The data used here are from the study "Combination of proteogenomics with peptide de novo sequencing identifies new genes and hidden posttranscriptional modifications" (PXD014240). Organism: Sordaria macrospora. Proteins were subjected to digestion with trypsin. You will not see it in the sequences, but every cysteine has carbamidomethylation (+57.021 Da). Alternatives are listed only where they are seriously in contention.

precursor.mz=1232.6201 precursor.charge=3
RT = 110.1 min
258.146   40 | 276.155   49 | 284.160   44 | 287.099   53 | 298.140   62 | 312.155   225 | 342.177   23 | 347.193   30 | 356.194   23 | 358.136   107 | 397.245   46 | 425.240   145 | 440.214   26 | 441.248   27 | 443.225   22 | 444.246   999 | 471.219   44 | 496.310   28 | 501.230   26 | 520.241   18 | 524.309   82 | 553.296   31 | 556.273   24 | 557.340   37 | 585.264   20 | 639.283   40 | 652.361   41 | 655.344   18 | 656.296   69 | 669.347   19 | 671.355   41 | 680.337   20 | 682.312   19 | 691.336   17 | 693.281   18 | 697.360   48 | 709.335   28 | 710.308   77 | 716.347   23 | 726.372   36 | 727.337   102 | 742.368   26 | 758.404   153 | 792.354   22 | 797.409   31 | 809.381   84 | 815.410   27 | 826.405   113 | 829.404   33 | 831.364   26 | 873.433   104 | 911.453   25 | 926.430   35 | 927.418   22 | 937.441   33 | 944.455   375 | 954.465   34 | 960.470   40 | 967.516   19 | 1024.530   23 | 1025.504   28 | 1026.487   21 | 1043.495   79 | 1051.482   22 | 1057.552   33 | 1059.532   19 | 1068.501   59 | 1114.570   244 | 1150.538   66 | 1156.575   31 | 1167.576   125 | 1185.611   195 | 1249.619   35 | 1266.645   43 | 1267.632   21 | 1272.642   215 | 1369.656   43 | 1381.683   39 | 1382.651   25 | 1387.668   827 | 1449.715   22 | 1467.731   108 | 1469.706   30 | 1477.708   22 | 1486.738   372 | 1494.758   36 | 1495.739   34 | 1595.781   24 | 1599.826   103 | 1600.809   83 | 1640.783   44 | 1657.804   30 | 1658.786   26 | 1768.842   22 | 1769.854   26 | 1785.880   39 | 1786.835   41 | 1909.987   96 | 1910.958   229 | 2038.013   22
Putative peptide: DGNAINAAVQNVVDLYGAPDVLVN(deam)SAGIADSNIPAEK (99%)
Modified residues: deamidation on N24 | Chemical formula: C159H255N43O58 | Calculated monoisotopic mass: 3694.8326 Da | Intensity explained: 73% | Bonds covered: 27 of 36 | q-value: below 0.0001 | Protein match: D-arabinitol 2-dehydrogenase (SMACR_06320, A0A8S8ZYX7) | Precursor neutral mass: 3694.838 Da | Order taken from the database: D1-N3, G17-A18, P19-V21, I28-A29, S31-I33, E36-K37
Peak identities:
ion	m/z
y2	276.155
y3	347.193
y4	444.246
y7	758.404
y8	873.433
y10	1057.552
y11	1114.570
y12	1185.611
y13	1272.642
y14	1387.668
y15	1486.738
y16	1599.826
y19	1910.958
b3	287.099
b4	358.136
b5	471.219
b6	585.264
b7	656.296
b8	727.337
b9	826.405
b10	954.465
b11	1068.501
b12	1167.576
b13	1266.645
b14	1381.683
b15	1494.758
b16	1657.804
b18	1785.880
y2-H2O	258.146
y14-H2O	1369.656
y15-NH3	1469.706
b8-NH3	710.308
b9-NH3	809.381
b10-NH3	937.441
b11-NH3	1051.482
b12-NH3	1150.538
b13-NH3	1249.619
b16-NH3	1640.783
b18-NH3	1768.842
a5	443.225
internal-PAE	298.140
internal-PDV	312.155
internal-VQN	342.177
internal-GNAI	356.194
internal-PDVL	425.240
internal-VQNV	441.248
internal-PDVLV	524.309
b18-NH3 isotope	1769.854